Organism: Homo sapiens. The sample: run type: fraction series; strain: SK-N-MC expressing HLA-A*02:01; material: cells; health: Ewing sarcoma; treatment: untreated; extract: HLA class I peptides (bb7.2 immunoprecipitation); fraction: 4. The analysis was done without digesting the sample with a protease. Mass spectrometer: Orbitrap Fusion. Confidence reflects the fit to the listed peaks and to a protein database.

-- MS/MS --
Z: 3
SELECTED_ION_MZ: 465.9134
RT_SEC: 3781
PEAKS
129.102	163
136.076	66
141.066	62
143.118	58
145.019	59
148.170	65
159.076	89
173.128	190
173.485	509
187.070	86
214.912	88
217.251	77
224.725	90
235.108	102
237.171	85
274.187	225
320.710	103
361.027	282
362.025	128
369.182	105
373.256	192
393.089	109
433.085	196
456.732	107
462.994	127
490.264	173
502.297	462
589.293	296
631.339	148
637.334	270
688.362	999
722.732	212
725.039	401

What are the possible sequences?
  KVFDFAGEEVRV | 0.99

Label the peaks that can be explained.
274.187 y2, 373.256 y3, 502.297 y4, 631.339 y5, 688.362 y6, 490.264 b4, 637.334 b5

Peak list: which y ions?
y2, y3, y4, y5 and y6.

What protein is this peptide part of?
Craniofacial development protein 1 (CFDP1, Q9UEE9), residues 167 to 178.

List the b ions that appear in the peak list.
b4 and b5.

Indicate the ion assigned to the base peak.
Peak m/z 688.362 -> y6: the last 6 residues (GEEVRV), charge 1+.